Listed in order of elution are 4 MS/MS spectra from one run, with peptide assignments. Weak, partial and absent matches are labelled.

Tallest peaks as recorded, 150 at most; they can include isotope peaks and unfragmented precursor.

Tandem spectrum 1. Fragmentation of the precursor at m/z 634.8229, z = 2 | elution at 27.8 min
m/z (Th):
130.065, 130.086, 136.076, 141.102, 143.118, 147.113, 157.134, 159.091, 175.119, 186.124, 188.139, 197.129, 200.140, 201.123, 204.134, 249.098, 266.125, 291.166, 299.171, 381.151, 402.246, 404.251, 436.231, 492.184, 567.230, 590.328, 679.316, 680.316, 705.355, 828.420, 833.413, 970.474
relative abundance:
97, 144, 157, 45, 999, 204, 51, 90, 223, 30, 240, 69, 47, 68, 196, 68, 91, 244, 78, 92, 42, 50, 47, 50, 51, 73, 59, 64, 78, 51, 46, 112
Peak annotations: 143.118 a1, 291.166 y3, 147.113 y1, 204.134 y2, 130.086 y1-NH3, 970.474 y8, 381.151 internal-HQD, 266.125 internal-QH, 159.091 imm(W), 299.171 b2, 705.355 y6, 590.328 y5, 201.123 internal-LS, 679.316 b5, 567.230 internal-HQDW, 404.251 y4, 436.231 b3, 833.413 y7, 186.124 y2-H2O
Potential peptides: {"[Carbamidomethyl]-IQHQDWLSGK": 0.75}

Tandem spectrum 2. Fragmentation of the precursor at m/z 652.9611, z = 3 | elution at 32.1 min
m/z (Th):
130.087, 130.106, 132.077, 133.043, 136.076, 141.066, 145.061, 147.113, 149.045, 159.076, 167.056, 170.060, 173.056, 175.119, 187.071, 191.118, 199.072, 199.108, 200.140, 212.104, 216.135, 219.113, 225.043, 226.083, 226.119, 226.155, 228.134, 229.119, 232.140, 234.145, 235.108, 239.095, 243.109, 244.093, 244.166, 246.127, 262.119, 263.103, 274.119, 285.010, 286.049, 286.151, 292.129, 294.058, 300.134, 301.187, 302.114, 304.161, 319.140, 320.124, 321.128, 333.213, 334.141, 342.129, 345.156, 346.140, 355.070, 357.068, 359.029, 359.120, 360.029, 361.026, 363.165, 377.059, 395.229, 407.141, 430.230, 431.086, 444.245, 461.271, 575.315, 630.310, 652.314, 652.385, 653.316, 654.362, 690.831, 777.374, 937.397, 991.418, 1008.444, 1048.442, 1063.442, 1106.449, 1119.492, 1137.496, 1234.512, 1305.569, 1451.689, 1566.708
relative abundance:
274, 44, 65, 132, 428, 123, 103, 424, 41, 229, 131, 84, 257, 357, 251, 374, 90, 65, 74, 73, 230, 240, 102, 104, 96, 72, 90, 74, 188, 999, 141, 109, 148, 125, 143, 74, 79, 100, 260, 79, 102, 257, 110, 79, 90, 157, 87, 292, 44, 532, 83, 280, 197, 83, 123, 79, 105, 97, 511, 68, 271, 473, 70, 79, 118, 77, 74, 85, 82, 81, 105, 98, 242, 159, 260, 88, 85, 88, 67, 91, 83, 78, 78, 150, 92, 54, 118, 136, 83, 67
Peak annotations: 234.145 y2, 320.124 b3, 147.113 y1, 333.213 y3, 130.087 y1-NH3, 173.056 b2, 216.135 y2-H2O, 334.141 internal-DFA, 243.109 internal-AGN, 244.093 internal-DAG, 345.156 internal-TFN-H2O, 292.129 a3, 575.315 y5, 145.061 a2, 302.114 b3-H2O, 690.831 y12(2+), 321.128 b3+i, 1451.689 y13, 444.245 y4-NH3, 461.271 y4, 363.165 internal-TFN, 1566.708 y14
Potential peptides: {"GDFADAGNRDN[Deamidated]TFNQVSK": 0.45, "GDFADAGN[Deamidated]RDNTFNQVSK": 0.35, "GDFADAGNRDNTFN[Deamidated]QVSK": 0.10}
Too few site-determining ions to place the modification firmly.

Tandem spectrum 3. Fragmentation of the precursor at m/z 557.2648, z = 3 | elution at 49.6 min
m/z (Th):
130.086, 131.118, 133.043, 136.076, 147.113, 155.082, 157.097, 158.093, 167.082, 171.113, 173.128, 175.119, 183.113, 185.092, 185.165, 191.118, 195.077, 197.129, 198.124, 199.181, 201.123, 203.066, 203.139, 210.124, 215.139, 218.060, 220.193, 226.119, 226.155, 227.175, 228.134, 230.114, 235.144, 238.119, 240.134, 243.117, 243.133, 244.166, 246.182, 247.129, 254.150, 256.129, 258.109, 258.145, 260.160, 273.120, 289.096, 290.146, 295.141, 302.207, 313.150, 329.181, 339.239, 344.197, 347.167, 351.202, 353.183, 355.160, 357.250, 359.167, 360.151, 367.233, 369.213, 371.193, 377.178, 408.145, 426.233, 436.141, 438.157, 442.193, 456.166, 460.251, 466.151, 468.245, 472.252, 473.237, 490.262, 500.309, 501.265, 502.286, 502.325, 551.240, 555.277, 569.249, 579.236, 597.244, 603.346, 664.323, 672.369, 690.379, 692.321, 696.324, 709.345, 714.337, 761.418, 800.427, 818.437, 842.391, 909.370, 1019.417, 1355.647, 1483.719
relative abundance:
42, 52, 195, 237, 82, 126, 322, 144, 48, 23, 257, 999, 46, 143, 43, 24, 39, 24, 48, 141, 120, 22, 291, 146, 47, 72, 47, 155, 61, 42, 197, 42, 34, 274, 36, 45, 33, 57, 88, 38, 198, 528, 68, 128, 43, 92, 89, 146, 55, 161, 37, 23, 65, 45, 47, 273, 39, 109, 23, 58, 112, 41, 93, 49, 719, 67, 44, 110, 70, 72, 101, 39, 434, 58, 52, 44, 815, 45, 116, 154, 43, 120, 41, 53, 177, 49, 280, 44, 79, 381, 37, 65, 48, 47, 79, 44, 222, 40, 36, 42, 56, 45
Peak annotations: 175.119 y1, 490.262 y4, 377.178 y3, 466.151 b4, 690.379 y6, 157.097 a2, 603.346 y5, 173.128 internal-SL-CO, 818.437 y8, 133.043 imm(C(cam)), 579.236 b5, 226.119 internal-PQ, 290.146 y2, 158.093 y1-NH3, 185.092 b2, 199.181 internal-LL-CO, 201.123 internal-SL, 551.240 a5, 360.151 y3-NH3, 273.120 y2-NH3, 289.096 internal-C[Carbamidomethyl]GA, 761.418 y7, 672.369 y6-H2O, 218.060 internal-C[Carbamidomethyl]G, 438.157 a4, 359.167 y3-H2O, 295.141 b3-H2O, 472.252 y4-H2O, 167.082 b2-H2O, 198.124 internal-PQ-CO, 183.113 internal-SL-H2O, 800.427 y8-H2O, 473.237 y4-NH3, 664.323 a6, 227.175 internal-LL, 692.321 b6, 313.150 b3, 909.370 b8, 329.181 internal-GASL, 203.066 internal-SD
Potential peptides: {"SPQELLC[Carbamidomethyl]GASLISDR with an aluminium ion in place of three protons (+23.958 Da) (unlocalised)": 0.90}

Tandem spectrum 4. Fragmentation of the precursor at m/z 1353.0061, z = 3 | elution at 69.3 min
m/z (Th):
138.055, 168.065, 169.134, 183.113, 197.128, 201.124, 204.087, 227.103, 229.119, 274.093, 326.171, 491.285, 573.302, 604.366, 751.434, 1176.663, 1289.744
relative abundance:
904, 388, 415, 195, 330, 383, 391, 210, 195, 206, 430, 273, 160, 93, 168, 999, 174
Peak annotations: 1176.663 y12, 326.171 internal-VEP, 201.124 a2, 491.285 y5, 229.119 b2, 1289.744 y13, 751.434 y7, 573.302 internal-PSGLAF, 604.366 y6
Potential peptides: {"EVEPVEPQNC[Carbamidomethyl]HLVEGLGYGSEDIDVLPSGLAFISSGLK as its M+2 isotope": 0.55}

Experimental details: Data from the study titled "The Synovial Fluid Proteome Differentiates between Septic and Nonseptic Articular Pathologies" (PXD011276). Taxon: Equus caballus. Synovial fluid treated with hyaluronidase, low-abundance proteins enriched with ProteoMiner beads, on-bead trypsin digestion with RapiGest; nano-LC C18 2 h gradient, Q Exactive HF positive DDA top12 HCD; Progenesis QI label-free quantification. Conditions of this sample: material: synovial fluid; health: osteoarthritis; extract: ProteoMiner low-abundance protein enrichment, on-bead tryptic digest. For digestion, trypsin was used.